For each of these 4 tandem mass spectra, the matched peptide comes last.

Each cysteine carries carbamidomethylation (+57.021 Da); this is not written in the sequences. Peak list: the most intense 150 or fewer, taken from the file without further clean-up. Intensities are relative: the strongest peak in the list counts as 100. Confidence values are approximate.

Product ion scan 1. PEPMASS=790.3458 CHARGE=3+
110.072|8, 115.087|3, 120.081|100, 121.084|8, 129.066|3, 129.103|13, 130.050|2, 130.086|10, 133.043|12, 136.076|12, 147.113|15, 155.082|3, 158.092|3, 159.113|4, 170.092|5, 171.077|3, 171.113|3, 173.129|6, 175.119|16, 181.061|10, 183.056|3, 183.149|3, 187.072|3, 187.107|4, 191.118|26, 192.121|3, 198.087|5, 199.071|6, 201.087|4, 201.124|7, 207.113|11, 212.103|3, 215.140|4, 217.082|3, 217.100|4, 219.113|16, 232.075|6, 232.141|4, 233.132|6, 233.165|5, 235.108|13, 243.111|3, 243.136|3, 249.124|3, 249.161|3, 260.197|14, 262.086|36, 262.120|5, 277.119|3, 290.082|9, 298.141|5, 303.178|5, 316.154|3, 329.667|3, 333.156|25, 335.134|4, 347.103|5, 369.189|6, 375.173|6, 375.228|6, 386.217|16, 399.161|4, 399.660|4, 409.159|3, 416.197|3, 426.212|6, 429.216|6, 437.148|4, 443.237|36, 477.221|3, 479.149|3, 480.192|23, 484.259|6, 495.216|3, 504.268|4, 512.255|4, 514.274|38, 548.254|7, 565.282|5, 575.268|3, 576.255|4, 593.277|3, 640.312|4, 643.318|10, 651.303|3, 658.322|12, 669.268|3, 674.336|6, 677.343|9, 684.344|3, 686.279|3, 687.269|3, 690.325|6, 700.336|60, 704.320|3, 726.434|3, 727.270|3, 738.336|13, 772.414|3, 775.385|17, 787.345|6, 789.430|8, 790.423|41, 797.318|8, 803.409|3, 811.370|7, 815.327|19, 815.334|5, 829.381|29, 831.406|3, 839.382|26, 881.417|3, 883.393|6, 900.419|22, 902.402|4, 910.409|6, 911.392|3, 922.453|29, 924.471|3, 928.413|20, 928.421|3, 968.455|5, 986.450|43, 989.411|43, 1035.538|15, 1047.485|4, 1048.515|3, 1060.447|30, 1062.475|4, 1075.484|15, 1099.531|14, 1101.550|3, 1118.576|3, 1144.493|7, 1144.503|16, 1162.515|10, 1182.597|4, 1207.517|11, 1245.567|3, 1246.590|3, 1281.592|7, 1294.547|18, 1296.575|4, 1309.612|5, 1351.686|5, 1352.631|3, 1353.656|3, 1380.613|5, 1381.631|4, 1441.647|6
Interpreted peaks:
| m/z | ion |
|---|---|
| 175.119 | y1 +R |
| 232.141 | y2 +G |
| 386.217 | y4 +PG |
| 443.237 | y5 +G |
| 514.274 | y6 +A |
| 643.318 | y7 +E |
| 700.336 | y8 +G |
| 829.381 | y9 +E |
| 989.411 | y10 +C |
| 1060.447 | y11 +A |
| 1207.517 | y12 +F |
| 1294.547 | y13 +S |
| 687.269 | b6 |
| 815.327 | b7 +Q |
| 928.413 | b8 +L |
| 1075.484 | b9 +F |
| 1162.515 | b10 +S |
| 1380.613 | b12 +FA |
| 158.092 | y1-NH3 |
| 369.189 | y4-NH3 |
| 426.212 | y5-NH3 |
| 249.124 | y6-NH3++ |
| 811.370 | y9-H2O |
| 335.134 | b6-H2O++ |
| 797.318 | b7-H2O |
| 399.161 | b7-H2O++ |
| 910.409 | b8-H2O |
| 911.392 | b8-NH3 |
| 1144.503 | b10-H2O |
| 217.082 | a2 |
| 900.419 | a8 |
| 1047.485 | a9 |
| 1352.631 | a12 |
| 129.066 | internal-AG |
| 155.082 | internal-GP |
| 187.072 | internal-EG |
| 191.118 | internal-FA-CO |
| 201.087 | internal-EA |
| 207.113 | internal-FS-CO |
| 212.103 | internal-GPG |
| 219.113 | internal-FA |
| 232.075 | internal-AC |
| 235.108 | internal-FS |
| 243.111 | internal-NQ |
| 262.086 | internal-CE-CO |
| 290.082 | internal-CE |
| 347.103 | internal-CEG |
| 120.081 | imm. F |
| 133.043 | imm. C(cam) |
| 121.084 | imm. F M+1 |
| 192.121 | internal-FA-CO M+1 |
Peptide call: EDGRDNQLFSFACEGEAGPGGR 0.99

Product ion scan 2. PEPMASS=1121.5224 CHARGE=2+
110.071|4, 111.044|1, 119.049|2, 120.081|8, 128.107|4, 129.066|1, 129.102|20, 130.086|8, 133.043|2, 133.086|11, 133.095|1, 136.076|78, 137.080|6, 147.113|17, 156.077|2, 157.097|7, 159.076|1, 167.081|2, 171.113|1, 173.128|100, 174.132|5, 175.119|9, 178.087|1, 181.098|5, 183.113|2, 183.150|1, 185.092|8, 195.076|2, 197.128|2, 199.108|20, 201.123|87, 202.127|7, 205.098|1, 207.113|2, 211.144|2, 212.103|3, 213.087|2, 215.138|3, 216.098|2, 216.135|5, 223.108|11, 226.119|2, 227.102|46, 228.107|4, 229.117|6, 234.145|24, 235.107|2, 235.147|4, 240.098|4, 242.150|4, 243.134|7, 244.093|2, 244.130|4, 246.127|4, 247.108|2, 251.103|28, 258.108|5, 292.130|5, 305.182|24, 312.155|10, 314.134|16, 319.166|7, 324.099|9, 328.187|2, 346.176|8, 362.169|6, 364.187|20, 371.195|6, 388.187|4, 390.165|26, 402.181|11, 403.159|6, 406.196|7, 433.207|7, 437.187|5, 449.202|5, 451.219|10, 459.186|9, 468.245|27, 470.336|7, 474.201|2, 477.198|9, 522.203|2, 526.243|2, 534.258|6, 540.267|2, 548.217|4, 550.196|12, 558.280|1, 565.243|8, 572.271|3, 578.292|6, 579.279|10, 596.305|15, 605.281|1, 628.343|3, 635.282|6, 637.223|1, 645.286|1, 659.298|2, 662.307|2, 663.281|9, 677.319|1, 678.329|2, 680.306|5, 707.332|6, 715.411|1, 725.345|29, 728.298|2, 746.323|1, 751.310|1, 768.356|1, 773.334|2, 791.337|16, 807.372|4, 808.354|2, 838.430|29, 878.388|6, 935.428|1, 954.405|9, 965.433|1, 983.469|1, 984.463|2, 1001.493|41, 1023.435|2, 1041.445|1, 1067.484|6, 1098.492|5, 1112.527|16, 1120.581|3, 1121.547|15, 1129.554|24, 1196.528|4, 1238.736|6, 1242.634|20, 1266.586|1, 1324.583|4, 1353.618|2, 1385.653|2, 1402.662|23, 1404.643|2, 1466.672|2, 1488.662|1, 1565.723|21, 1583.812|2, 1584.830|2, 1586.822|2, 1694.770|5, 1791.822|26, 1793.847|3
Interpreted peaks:
| m/z | ion |
|---|---|
| 147.113 | y1 +K |
| 234.145 | y2 +S |
| 305.182 | y3 +A |
| 468.245 | y4 +Y |
| 596.305 | y5 +Q |
| 725.345 | y6 +E |
| 838.430 | y7 +L |
| 1001.493 | y8 +Y |
| 1129.554 | y9 +Q |
| 1242.634 | y10 +L |
| 1402.662 | y11 +C |
| 1565.723 | y12 +Y |
| 1694.770 | y13 +E |
| 1791.822 | y14 +P |
| 201.123 | b2 +TV |
| 364.187 | b3 +Y |
| 451.219 | b4 +S |
| 677.319 | b6 +PE |
| 129.102 | y1-H2O |
| 130.086 | y1-NH3 |
| 216.135 | y2-H2O |
| 578.292 | y5-H2O |
| 579.279 | y5-NH3 |
| 707.332 | y6-H2O |
| 984.463 | y8-NH3 |
| 183.113 | b2-H2O |
| 346.176 | b3-H2O |
| 433.207 | b4-H2O |
| 659.298 | b6-H2O |
| 173.128 | a2 |
| 157.097 | internal-SP-CO |
| 159.076 | internal-AS |
| 167.081 | internal-SP-H2O |
| 185.092 | internal-SP |
| 199.108 | internal-PE-CO |
| 207.113 | internal-YA-CO |
| 215.138 | internal-LE-CO |
| 223.108 | internal-YS-CO |
| 227.102 | internal-PE |
| 235.107 | internal-YA |
| 240.098 | internal-EQ-H2O |
| 242.150 | internal-LQ |
| 243.134 | internal-LE |
| 251.103 | internal-YS |
| 258.108 | internal-EQ |
| 292.130 | internal-QY |
| 314.134 | internal-SPE |
| 324.099 | internal-YC |
| 371.195 | internal-LEQ |
| 388.187 | internal-YLE-H2O |
| 390.165 | internal-PEY |
| 402.181 | internal-CLQ |
| 406.196 | internal-YLE |
| 437.187 | internal-YCL |
| 477.198 | internal-YSPE |
| 534.258 | internal-QYLE |
| 550.196 | internal-PEYC |
| 565.243 | internal-YCLQ |
| 663.281 | internal-PEYCL |
| 791.337 | internal-PEYCLQ |
| 133.043 | imm. C(cam) |
| 136.076 | imm. Y |
| 137.080 | imm. Y M+1 |
| 174.132 | a2 M+1 |
| 202.127 | b2 M+1 |
| 228.107 | internal-PE M+1 |
| 235.147 | y2 M+1 |
Peptide call: TVYSPEYCLQYLEQYASK 0.99

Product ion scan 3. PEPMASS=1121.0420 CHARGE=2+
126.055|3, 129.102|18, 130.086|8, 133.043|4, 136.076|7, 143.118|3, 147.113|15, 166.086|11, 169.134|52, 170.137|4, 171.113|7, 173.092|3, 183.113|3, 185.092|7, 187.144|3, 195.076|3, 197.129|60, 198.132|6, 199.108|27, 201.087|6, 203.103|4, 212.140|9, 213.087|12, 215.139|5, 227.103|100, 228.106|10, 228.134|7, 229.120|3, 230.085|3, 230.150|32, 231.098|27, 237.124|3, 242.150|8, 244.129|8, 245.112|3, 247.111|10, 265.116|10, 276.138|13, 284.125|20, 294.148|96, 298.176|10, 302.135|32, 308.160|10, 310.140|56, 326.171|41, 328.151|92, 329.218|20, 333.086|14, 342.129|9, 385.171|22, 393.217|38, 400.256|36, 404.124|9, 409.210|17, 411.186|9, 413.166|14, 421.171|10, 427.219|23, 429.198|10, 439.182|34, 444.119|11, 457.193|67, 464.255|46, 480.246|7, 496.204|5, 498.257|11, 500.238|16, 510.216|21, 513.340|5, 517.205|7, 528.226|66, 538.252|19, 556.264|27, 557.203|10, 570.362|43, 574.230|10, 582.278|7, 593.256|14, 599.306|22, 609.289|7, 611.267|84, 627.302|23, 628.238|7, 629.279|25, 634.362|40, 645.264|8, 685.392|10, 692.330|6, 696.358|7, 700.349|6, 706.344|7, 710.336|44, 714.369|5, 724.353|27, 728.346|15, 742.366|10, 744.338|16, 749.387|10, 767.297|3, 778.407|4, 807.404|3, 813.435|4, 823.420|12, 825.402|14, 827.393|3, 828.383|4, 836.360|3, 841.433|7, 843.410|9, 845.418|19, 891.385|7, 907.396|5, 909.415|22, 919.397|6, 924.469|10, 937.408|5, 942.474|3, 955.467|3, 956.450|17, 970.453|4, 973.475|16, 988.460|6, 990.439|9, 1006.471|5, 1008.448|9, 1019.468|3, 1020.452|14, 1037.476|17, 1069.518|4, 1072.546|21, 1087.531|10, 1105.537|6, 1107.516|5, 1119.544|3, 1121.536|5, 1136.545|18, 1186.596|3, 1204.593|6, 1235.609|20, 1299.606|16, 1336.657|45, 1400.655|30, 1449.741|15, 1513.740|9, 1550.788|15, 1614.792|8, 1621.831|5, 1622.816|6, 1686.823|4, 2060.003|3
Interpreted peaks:
| m/z | ion |
|---|---|
| 147.113 | y1 +K |
| 294.148 | y2 +M[Oxidation] |
| 393.217 | y3 +V |
| 464.255 | y4 +A |
| 634.362 | y6 +GL |
| 749.387 | y7 +D |
| 909.415 | y8 +C |
| 1037.476 | y9 +Q |
| 1136.545 | y10 +V |
| 1299.606 | y11 +Y |
| 1400.655 | y12 +T |
| 1513.740 | y13 +I |
| 1614.792 | y14 +T |
| 843.410 | y15++ +A |
| 197.129 | b2 +VP |
| 326.171 | b3 +E |
| 427.219 | b4 +T |
| 556.264 | b5 +E |
| 627.302 | b6 +A |
| 728.346 | b7 +T |
| 841.433 | b8 +I |
| 942.474 | b9 +T |
| 1105.537 | b10 +Y |
| 129.102 | y1-H2O |
| 130.086 | y1-NH3 |
| 230.150 | y2-CH4SO |
| 276.138 | y2-H2O |
| 329.218 | y3-CH4SO |
| 400.256 | y4-CH4SO |
| 513.340 | y5-CH4SO |
| 570.362 | y6-CH4SO |
| 685.392 | y7-CH4SO |
| 845.418 | y8-CH4SO |
| 973.475 | y9-CH4SO |
| 1019.468 | y9-H2O |
| 1020.452 | y9-NH3 |
| 1072.546 | y10-CH4SO |
| 1235.609 | y11-CH4SO |
| 1336.657 | y12-CH4SO |
| 1449.741 | y13-CH4SO |
| 1550.788 | y14-CH4SO |
| 1621.831 | y15-CH4SO |
| 308.160 | b3-H2O |
| 409.210 | b4-H2O |
| 538.252 | b5-H2O |
| 609.289 | b6-H2O |
| 710.336 | b7-H2O |
| 823.420 | b8-H2O |
| 924.469 | b9-H2O |
| 1087.531 | b10-H2O |
| 1186.596 | b11-H2O |
| 169.134 | a2 |
| 298.176 | a3 |
| 599.306 | a6 |
| 700.349 | a7 |
| 813.435 | a8 |
| 242.150 | internal-GLA |
| 284.125 | internal-TEA-H2O |
| 302.135 | internal-TEA |
| 310.140 | internal-PET-H2O |
| 328.151 | internal-PET |
| 333.086 | internal-CDG |
| 404.124 | internal-QCD |
| 457.193 | internal-PETE |
| 629.279 | internal-PETEAT |
| 133.043 | imm. C(cam) |
| 136.076 | imm. Y |
| 170.137 | a2 M+1 |
| 198.132 | b2 M+1 |
Peptide call: VPETEATITYVQCDGLAVM[Oxidation]K 0.99

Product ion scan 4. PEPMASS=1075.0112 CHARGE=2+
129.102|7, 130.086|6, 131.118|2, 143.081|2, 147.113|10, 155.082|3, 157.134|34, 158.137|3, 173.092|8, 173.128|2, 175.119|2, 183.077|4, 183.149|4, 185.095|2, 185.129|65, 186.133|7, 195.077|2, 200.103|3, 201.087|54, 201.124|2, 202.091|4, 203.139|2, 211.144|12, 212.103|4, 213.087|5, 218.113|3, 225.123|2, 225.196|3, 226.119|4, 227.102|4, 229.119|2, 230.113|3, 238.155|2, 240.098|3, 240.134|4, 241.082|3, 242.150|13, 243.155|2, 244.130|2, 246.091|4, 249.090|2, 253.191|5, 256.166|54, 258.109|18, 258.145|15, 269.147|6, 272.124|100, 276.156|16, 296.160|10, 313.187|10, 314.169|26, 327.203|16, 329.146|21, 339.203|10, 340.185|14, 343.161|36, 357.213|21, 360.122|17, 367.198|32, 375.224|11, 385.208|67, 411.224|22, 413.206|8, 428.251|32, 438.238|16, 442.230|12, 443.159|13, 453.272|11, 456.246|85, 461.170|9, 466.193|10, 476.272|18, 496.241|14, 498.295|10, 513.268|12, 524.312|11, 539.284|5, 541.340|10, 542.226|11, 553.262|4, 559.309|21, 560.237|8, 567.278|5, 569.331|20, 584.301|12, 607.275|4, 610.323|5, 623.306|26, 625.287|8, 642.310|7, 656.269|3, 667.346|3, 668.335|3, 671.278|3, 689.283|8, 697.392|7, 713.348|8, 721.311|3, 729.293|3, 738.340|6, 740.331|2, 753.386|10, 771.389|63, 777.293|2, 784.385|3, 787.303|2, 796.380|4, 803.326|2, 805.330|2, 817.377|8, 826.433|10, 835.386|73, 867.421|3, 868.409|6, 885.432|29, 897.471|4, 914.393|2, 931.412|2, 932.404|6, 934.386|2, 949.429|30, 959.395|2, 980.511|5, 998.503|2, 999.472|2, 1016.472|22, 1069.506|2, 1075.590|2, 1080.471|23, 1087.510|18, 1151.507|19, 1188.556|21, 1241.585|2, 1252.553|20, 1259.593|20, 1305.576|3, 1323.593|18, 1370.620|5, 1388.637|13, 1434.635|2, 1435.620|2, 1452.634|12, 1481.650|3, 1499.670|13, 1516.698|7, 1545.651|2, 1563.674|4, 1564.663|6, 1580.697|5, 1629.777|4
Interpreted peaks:
| m/z | ion |
|---|---|
| 147.113 | y1 +K |
| 276.156 | y2 +E |
| 375.224 | y3 +V |
| 476.272 | y4 +T |
| 623.306 | y5 +M[Oxidation] |
| 738.340 | y6 +D |
| 835.386 | y7 +P |
| 949.429 | y8 +N |
| 1080.471 | y9 +M |
| 1151.507 | y10 +A |
| 1252.553 | y11 +T |
| 1323.593 | y12 +A |
| 1452.634 | y13 +E |
| 1580.697 | y14 +Q |
| 185.129 | b2 +AL |
| 256.166 | b3 +A |
| 385.208 | b4 +E |
| 456.246 | b5 +A |
| 569.331 | b6 +I |
| 697.392 | b7 +Q |
| 826.433 | b8 +E |
| 897.471 | b9 +A |
| 129.102 | y1-H2O |
| 130.086 | y1-NH3 |
| 258.145 | y2-H2O |
| 357.213 | y3-H2O |
| 559.309 | y5-CH4SO |
| 721.311 | y6-NH3 |
| 771.389 | y7-CH4SO |
| 817.377 | y7-H2O |
| 885.432 | y8-CH4SO |
| 931.412 | y8-H2O |
| 932.404 | y8-NH3 |
| 1016.472 | y9-CH4SO |
| 1087.510 | y10-CH4SO |
| 1188.556 | y11-CH4SO |
| 1259.593 | y12-CH4SO |
| 1305.576 | y12-H2O |
| 1388.637 | y13-CH4SO |
| 1434.635 | y13-H2O |
| 1435.620 | y13-NH3 |
| 1516.698 | y14-CH4SO |
| 1563.674 | y14-NH3 |
| 1629.777 | y15-CH4SO |
| 238.155 | b3-H2O |
| 367.198 | b4-H2O |
| 438.238 | b5-H2O |
| 980.511 | b10-H2O |
| 157.134 | a2 |
| 428.251 | a5 |
| 155.082 | internal-AT-H2O |
| 173.092 | internal-AT |
| 173.128 | internal-TV-CO |
| 183.077 | internal-AE-H2O |
| 201.087 | internal-AE |
| 201.124 | internal-TV |
| 212.103 | internal-NP |
| 213.087 | internal-PD |
| 226.119 | internal-ATA-H2O |
| 229.119 | internal-VE |
| 230.113 | internal-QE-CO |
| 240.098 | internal-QE-H2O |
| 242.150 | internal-IQ |
| 244.130 | internal-ATA |
| 246.091 | internal-MN |
| 249.090 | internal-M[Oxidation]T |
| 258.109 | internal-QE |
| 272.124 | internal-AEA |
| 296.160 | internal-LAE-H2O |
| 313.187 | internal-AIQ |
| 314.169 | internal-LAE |
| 329.146 | internal-QEA |
| 360.122 | internal-PDM[Oxidation] |
| 442.230 | internal-EAIQ |
| 461.170 | internal-PDM[Oxidation]T |
| 560.237 | internal-PDM[Oxidation]TV |
| 689.283 | internal-PDM[Oxidation]TVE |
| 158.137 | a2 M+1 |
| 186.133 | b2 M+1 |
| 202.091 | internal-AE M+1 |
| 243.155 | internal-IQ M+1 |
Peptide call: ALAEAIQEATAMNPDM[Oxidation]TVEK 0.99

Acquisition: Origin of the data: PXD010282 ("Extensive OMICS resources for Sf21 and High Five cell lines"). The study's record names Spodoptera frugiperda and Trichoplusia ni. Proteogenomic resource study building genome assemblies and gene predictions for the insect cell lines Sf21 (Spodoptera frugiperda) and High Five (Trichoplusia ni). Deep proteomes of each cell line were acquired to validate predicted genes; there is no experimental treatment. Enzymatic digestion was performed using trypsin. The peak lists were processed by MaxQuant, which moves fragments of known charge to their 1+ m/z.